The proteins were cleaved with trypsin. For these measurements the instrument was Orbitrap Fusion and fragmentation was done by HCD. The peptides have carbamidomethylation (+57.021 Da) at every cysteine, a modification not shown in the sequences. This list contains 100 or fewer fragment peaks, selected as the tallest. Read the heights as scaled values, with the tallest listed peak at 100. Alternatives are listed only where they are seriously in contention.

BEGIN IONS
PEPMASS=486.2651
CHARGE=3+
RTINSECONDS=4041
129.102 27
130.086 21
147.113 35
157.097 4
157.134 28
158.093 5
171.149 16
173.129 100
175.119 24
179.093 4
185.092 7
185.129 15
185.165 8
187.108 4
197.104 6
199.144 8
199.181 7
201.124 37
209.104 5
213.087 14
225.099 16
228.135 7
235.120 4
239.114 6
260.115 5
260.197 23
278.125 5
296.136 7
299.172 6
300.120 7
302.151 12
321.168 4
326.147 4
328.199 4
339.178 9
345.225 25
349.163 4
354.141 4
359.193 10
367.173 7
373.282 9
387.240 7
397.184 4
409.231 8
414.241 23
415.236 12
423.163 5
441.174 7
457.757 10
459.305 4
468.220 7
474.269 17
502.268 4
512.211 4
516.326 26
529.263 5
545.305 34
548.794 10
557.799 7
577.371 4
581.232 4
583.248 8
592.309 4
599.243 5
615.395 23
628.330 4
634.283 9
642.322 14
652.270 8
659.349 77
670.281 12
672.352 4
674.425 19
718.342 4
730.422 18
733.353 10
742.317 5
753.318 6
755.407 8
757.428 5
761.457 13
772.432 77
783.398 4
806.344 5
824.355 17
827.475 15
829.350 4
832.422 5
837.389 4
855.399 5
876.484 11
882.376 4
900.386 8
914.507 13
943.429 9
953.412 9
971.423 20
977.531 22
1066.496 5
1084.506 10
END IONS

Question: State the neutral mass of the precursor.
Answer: 1455.773 Da, from (m/z − 1.00728) × 3.

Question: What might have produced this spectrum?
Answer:
  IAASHTDSPGFLIK, 0.99

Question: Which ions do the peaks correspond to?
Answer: 147.113 = y1; 157.134 = a2; 129.102 = y1-H2O; 260.197 = y2; 977.531 = y9; 130.086 = y1-NH3; 674.425 = y6; 185.129 = b2; 761.457 = y7; 876.484 = y8; 1084.506 = b11; 548.794 = y10-H2O^2+; 373.282 = y3; 557.799 = y10^2+; 1066.496 = b11-H2O; 672.352 = y13^2+; 577.371 = y5; 592.309 = y11-H2O^2+

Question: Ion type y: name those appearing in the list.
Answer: y1, y2, y3, y5, y6, y7, y8, y9, y10 and y13.

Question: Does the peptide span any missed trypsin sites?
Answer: None present.

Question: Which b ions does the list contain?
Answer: b2 and b11.